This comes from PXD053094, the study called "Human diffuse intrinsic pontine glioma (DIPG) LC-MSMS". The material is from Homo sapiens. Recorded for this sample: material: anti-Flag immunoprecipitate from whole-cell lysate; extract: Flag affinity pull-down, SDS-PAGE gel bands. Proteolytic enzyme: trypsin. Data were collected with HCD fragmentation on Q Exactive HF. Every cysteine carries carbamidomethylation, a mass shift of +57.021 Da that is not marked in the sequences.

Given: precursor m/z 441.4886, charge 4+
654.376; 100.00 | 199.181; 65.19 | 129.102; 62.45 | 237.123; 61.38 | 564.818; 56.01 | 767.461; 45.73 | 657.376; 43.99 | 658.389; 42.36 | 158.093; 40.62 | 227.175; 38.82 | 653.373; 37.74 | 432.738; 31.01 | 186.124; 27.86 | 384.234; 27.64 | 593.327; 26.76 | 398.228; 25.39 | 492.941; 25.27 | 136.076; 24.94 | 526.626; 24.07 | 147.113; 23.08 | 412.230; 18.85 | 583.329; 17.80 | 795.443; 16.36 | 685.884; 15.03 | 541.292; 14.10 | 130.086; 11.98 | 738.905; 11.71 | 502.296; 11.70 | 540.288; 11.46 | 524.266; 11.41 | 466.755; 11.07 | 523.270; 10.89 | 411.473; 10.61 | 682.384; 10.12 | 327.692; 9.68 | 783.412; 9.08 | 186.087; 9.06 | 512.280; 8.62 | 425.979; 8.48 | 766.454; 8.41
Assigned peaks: nothing assigned
Likeliest peptide: none found